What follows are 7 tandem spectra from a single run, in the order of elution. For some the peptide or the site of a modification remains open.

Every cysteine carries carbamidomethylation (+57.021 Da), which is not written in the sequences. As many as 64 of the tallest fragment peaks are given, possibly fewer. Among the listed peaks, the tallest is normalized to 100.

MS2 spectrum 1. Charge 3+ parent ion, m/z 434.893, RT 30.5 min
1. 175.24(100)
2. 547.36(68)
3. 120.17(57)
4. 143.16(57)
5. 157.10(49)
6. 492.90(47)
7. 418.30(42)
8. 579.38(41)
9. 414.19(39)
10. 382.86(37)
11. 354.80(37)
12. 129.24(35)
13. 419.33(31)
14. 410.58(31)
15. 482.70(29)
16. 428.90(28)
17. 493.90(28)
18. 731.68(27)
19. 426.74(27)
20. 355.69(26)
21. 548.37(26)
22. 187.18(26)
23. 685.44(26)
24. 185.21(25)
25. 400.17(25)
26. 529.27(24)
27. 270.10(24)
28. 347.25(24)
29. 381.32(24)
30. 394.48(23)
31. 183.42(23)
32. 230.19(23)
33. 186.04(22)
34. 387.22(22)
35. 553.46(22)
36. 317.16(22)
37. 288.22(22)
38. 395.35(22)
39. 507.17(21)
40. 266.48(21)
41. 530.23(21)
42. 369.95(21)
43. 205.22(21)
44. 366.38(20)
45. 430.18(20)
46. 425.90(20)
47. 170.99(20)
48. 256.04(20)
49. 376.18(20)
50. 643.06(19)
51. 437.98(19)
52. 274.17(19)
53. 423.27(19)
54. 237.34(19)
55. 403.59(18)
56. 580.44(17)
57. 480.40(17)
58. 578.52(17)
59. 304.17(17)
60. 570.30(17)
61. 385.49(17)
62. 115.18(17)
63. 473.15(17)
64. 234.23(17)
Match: VAGGESAAIETAAR, probability 0.99
Matched intensity: 24%
Backbone bonds with an ion: 6 of 13
Taxon: Methylorubrum extorquens
Stretches of unproven order: V1-E5, S6-A7, A8-I9
Assigned peaks: 175.24 y1 +R; 317.16 y3 +AA; 418.30 y4 +T; 547.36 y5 +E; 366.38 y7^2 +AI; 414.19 b5; 157.10 y1-18; 143.16 a2; 548.37 y5 isotope

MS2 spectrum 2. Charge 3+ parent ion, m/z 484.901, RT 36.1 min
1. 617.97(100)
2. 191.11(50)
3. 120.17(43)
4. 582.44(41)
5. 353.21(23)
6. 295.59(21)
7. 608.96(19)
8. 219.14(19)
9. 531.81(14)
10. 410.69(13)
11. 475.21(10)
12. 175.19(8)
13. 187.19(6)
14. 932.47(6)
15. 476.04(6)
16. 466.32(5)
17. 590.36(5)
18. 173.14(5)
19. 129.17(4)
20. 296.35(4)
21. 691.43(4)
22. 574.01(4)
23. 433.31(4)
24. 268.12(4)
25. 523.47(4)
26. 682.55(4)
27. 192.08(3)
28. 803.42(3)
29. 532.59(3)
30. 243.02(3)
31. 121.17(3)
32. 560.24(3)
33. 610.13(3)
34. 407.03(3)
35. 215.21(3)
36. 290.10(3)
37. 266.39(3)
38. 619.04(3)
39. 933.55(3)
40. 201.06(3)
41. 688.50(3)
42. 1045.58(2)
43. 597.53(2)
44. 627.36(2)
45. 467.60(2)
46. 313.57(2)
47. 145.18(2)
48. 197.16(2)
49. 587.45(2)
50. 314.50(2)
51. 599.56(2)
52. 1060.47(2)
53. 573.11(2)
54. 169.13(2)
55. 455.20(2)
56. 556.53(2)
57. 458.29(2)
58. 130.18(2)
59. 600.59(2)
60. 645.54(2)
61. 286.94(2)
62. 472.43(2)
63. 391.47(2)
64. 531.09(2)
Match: AFATIEDDQMRR, probability 0.99
Matched intensity: 72%
Backbone bonds with an ion: 9 of 11
Taxon: Methylorubrum extorquens
Stretches of unproven order: Q9-R11
Assigned peaks: 175.19 y1 +R; 590.36 y4 +QMR; 295.59 y4^2; 353.21 y5^2 +D; 410.69 y6^2 +D; 475.21 y7^2 +E; 531.81 y8^2 +I; 582.44 y9^2 +T; 617.97 y10^2 +A; 691.43 y11^2 +F; 219.14 b2 +AF; 290.10 b3 +A; 608.96 y10-18^2; 191.11 a2; 120.17 imm F

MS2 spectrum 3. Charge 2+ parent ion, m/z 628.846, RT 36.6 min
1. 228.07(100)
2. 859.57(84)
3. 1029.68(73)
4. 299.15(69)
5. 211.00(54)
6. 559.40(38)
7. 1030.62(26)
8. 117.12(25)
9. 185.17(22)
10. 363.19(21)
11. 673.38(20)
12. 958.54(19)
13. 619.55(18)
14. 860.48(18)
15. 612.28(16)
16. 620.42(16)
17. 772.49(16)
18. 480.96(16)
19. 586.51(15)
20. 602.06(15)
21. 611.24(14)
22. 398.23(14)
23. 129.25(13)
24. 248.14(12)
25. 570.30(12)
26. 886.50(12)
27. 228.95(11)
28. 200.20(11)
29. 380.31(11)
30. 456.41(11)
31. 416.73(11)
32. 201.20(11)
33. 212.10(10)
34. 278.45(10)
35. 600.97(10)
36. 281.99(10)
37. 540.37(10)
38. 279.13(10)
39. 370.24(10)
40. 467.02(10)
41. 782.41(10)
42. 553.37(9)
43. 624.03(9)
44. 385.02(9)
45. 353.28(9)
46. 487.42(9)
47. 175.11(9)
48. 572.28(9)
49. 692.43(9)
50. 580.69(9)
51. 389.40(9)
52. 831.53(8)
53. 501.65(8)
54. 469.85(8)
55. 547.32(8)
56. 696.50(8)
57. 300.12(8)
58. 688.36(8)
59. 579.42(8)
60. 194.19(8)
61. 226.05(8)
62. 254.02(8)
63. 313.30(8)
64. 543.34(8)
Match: VQAVSVNPVDTK, probability 0.99
Matched intensity: 54%
Backbone bonds with an ion: 9 of 11
Stretches of unproven order: P8-V9, T11-K12
Assigned peaks: 248.14 y2 +TK; 363.19 y3 +D; 559.40 y5 +PV; 673.38 y6 +N; 772.49 y7 +V; 859.57 y8 +S; 958.54 y9 +V; 1029.68 y10 +A; 579.42 y11^2 +Q; 228.07 b2 +VQ; 299.15 b3 +A; 398.23 b4 +V; 211.00 b2-17; 380.31 b4-18; 200.20 a2; 370.24 a4; 860.48 y8 isotope; 1030.62 y10 isotope

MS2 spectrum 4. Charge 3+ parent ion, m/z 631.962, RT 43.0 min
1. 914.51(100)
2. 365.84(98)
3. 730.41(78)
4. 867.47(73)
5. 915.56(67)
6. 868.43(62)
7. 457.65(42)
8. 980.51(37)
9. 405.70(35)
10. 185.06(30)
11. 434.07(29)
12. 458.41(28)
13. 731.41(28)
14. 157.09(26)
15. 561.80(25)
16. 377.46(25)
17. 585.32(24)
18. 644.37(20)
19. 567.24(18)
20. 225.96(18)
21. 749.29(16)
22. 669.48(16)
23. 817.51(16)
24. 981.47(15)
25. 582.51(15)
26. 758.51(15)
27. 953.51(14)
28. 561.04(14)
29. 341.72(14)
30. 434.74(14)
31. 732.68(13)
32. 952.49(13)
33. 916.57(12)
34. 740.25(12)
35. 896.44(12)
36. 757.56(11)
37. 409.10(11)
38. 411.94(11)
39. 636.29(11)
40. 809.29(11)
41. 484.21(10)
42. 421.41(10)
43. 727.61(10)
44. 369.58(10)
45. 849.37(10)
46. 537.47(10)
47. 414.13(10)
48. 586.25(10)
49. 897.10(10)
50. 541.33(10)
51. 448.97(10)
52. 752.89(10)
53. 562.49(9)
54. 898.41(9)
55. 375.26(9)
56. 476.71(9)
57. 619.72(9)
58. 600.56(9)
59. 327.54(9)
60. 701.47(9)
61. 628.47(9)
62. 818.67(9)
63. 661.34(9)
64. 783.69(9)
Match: HDACTPAGGLPSPACNLR, probability 0.99
Matched intensity: 50%
Backbone bonds with an ion: 9 of 17
Taxon: Methylorubrum extorquens
Stretches of unproven order: H1-C4, P13-R18
Assigned peaks: 730.41 y6; 365.84 y6^2; 817.51 y7 +S; 914.51 y8 +P; 484.21 b4; 585.32 b5 +T; 341.72 b6^2 +P; 377.46 b7^2 +A; 405.70 b8^2 +G; 867.47 b9 +G; 980.51 b10 +L; 567.24 b5-18; 849.37 b9-18; 562.49 y4 or y11-18^2; 586.25 b5 isotope; 731.41 y6 isotope; 818.67 y7 isotope; 915.56 y8 isotope; 981.47 b10 isotope

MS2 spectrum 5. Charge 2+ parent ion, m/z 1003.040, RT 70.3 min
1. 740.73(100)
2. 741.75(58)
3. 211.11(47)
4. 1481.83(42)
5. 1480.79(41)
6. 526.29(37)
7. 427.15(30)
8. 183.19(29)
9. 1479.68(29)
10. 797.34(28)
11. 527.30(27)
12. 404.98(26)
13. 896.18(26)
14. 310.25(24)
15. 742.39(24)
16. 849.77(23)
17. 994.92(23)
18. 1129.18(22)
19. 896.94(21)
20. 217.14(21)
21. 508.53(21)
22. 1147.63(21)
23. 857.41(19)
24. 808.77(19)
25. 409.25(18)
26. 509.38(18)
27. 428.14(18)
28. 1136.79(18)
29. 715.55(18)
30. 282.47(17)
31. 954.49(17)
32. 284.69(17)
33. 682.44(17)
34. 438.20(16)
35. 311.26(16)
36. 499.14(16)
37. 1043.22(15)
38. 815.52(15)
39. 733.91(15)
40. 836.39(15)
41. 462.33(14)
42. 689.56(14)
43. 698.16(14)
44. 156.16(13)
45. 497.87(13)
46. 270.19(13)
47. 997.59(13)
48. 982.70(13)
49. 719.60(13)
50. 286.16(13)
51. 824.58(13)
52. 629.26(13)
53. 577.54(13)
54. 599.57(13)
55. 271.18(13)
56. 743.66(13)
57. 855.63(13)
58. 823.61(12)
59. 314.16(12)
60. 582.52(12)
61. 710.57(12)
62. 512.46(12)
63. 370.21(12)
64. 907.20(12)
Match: SEPLVPGATQAVLGEGPVGAR, probability 0.90
Matched intensity: 27%
Backbone bonds with an ion: 9 of 20
Stretches of unproven order: S1-E2, P6-T9, Q10-A11, G14-G16, P17-R21
Assigned peaks: 499.14 y5; 742.39 y8 +GEG; 855.63 y9 +L; 954.49 y10 +V; 577.54 y12^2 +QA; 1479.68 y16; 740.73 y16^2; 217.14 b2 +SE; 314.16 b3 +P; 427.15 b4 +L; 526.29 b5 +V; 409.25 b4-18; 824.58 a9; 286.16 a3 or y3-17

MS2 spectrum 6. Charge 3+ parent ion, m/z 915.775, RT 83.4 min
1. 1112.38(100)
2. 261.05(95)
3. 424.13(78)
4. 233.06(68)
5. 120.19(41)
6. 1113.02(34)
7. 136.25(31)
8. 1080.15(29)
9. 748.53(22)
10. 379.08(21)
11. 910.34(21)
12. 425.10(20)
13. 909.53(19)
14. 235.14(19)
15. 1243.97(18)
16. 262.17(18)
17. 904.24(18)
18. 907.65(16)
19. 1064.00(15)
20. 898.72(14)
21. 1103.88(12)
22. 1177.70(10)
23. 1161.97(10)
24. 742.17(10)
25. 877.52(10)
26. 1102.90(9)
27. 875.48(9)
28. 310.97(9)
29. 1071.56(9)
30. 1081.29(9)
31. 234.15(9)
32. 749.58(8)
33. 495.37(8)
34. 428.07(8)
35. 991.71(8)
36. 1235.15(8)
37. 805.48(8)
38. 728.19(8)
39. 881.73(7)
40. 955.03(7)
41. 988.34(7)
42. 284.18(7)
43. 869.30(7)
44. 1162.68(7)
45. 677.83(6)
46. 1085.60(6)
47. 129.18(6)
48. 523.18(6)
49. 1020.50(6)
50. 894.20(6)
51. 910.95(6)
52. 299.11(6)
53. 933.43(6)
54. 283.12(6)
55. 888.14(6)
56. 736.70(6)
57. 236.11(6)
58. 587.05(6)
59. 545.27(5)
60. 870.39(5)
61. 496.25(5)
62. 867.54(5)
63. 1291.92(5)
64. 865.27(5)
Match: LFYVPSNEWGM[Oxidation]DLWNEPVNYKK, probability 0.45; alternatively LFYVPSNEWGM[Oxidation]DIWNEPVNYKK, probability 0.45
The sequence fits with Ile and with Leu.
Assigned peaks (best match): 748.53 y6; 877.52 y7 +E; 991.71 y8 +N; 1177.70 y9 +W; 805.48 y13^2; 898.72 y14^2 +W; 1112.38 y18^2; 1161.97 y19^2 +V; 261.05 b2 +LF; 424.13 b3 +Y; 523.18 b4 +V; 310.97 b5^2 +P; 129.18 y1-18; 933.43 b8-17; 233.06 a2; 495.37 a4; 120.19 imm F; 136.25 imm Y; 425.10 b3 isotope; 749.58 y6 isotope

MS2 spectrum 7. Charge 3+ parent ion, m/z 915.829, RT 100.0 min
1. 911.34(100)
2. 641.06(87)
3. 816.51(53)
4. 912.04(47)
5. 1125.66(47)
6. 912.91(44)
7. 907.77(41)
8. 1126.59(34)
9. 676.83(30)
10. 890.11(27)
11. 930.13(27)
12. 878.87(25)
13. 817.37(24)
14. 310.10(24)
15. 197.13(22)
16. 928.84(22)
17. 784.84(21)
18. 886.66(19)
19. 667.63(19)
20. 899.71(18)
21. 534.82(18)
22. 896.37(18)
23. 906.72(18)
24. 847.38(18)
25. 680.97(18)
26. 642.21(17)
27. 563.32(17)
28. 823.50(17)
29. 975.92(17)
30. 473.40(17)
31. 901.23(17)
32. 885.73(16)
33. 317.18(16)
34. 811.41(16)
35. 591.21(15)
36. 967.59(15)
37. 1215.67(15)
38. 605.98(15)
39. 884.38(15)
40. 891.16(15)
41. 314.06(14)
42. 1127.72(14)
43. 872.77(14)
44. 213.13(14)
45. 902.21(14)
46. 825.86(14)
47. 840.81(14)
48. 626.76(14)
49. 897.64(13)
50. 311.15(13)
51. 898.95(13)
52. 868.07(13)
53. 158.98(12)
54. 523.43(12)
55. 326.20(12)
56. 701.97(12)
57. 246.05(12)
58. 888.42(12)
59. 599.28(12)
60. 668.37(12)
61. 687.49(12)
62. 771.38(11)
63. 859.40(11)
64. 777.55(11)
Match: VIIDQNGGVAGANAAGVLPVLPLMENGR, probability 0.90
Matched intensity: 29%
Backbone bonds with an ion: 9 of 27
Stretches of unproven order: V1-I2, D4-V9, G11-A12, N13-A14, A15-L18, V20-L21, P22-R28
Assigned peaks: 816.51 y7; 1125.66 y10 +PVL; 563.32 y10^2; 825.86 y16^2; 890.11 y18^2 +GA; 213.13 b2 +VI; 326.20 b3 +I; 896.37 b9; 967.59 b10 +A; 641.06 b14^2; 859.40 b19^2; 667.63 b15-18^2; 817.37 y7 isotope; 1126.59 y10 isotope

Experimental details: The sample was obtained from Methylorubrum extorquens PA1. Sample details: strain: PA1; material: bacterial cells; setting: in planta (Arabidopsis thaliana phyllosphere). The peptides result from digestion with trypsin. Run on Orbitrap Fusion, fragmented with HCD. Fragment masses are of low resolution, good to about 0.5 m/z.